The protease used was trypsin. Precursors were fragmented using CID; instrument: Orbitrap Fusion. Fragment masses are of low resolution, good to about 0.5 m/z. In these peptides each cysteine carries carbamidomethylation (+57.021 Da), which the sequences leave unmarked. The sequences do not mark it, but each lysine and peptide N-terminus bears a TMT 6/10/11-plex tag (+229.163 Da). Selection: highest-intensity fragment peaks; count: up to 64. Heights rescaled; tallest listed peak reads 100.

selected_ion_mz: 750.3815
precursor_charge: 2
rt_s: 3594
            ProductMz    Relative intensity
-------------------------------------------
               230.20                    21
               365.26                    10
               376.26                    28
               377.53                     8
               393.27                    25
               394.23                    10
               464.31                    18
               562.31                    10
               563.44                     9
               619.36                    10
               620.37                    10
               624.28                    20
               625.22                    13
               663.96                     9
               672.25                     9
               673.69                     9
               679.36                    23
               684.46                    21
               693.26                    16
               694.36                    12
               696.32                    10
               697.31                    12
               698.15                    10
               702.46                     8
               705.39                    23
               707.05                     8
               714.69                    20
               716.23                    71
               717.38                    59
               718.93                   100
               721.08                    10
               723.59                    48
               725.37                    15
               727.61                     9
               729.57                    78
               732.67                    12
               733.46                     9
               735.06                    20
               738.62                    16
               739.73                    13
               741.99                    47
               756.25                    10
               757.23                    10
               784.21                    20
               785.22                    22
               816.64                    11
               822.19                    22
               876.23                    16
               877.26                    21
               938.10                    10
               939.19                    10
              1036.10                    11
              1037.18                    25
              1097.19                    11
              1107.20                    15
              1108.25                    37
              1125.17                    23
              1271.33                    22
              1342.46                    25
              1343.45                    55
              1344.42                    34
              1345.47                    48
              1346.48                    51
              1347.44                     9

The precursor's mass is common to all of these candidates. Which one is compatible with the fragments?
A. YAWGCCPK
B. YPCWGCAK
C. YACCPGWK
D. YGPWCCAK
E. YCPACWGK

Choice C (YACCPGWK). Matching b and y ions: 6 for A, 4 for B, 12 for C, 4 for D and 5 for E.

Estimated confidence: confident, 99%
Peak identities: 376.26 (y1), 562.31 (y2), 619.36 (y3), 716.23 (y4), 876.23 (y5), 393.27 (b1), 464.31 (b2), 624.28 (b3), 784.21 (b4), 365.26 (a1), 394.23 (b1 13C)